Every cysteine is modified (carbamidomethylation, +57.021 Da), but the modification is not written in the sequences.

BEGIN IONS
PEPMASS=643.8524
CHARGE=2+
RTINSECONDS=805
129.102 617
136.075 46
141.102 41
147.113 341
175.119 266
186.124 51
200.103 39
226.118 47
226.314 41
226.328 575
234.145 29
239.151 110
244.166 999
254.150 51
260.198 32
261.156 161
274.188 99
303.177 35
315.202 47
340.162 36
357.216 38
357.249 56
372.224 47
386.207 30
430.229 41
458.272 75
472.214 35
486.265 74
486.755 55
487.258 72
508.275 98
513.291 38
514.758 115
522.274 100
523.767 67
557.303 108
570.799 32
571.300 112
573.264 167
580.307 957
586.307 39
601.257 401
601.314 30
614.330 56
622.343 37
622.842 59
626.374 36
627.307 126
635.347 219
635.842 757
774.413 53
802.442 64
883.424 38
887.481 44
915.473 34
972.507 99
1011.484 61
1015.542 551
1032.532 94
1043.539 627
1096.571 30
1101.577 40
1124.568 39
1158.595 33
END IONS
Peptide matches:
1. GKGNRPAYAGAPK (confidence 99%)
Formula: C56H91N19O16; Precursor mass error: +0.9 ppm; Intensity explained: 41%; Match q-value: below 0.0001; Observed mass: 1285.690 Da; Order taken from the database: G1-K2, G3-R5, P6-A9
What each peak is:
129.102: y1-H2O
136.075: imm Y
147.113: y1
186.124: b2
200.103: AGA internal
226.118: b3-NH3
244.166: y2
315.202: y3
340.162: b4-NH3
372.224: y4
486.755: b10^2
513.291: b5
522.274: b11^2
570.799: b12^2
774.413: y8
887.481: a9
915.473: b9
972.507: b10
1015.542: a11
1043.539: b11
1101.577: y11

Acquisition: The sample was sourced from Rattus norvegicus. The sample: strain: Brown Norway; material: visual cortex. Digestion: trypsin. Mass spectrometer used: Orbitrap Exploris 480.